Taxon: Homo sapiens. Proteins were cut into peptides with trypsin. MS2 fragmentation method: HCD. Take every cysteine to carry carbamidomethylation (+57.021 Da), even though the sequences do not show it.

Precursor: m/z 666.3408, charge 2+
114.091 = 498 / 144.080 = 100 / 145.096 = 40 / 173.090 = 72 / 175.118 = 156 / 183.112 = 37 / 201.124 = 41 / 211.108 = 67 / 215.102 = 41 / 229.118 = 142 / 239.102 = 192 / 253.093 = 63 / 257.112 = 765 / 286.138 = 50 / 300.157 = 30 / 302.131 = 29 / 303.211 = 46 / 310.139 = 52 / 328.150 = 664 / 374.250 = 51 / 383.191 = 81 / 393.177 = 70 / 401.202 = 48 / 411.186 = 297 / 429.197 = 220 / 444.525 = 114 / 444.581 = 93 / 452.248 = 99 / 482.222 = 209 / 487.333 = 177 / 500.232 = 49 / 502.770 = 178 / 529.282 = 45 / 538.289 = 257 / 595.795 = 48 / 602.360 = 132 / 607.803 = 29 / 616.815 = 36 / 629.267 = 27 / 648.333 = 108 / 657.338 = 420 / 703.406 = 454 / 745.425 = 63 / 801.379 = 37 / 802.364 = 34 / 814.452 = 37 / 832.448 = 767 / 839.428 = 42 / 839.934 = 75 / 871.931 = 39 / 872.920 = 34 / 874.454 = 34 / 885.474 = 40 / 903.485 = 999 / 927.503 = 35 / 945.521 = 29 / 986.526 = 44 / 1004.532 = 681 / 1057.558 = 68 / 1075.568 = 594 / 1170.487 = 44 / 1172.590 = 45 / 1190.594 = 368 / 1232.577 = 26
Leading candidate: [Acetyl]-VDATAETDLAKR
Assignment confidence: very strong
Calculated monoisotopic mass: 1330.6729 Da | Share of listed intensity explained: 85% | Measured neutral mass: 1330.667 Da | Order not shown by the fragments: none
Assigned peaks:
mz,ion
114.091,a1
145.096,int(AT-28)
173.090,int(AT)
175.118,y1
229.118,a2
239.102,b2-18
257.112,b2
300.157,a3
302.131,int(TAE)
303.211,y2
310.139,b3-18
328.150,b3
374.250,y3
401.202,a4
411.186,b4-18
429.197,b4
452.248,y8(2+)
482.222,b5-18
487.333,y4
500.232,b5
502.770,y9(2+)
529.282,y10-18(2+)
538.289,y10(2+)
602.360,y5
657.338,precursor-18(2+)
703.406,y6
832.448,y7
885.474,y8-18
903.485,y8
986.526,y9-18
1004.532,y9
1057.558,y10-18
1075.568,y10
1172.590,y11-18
1190.594,y11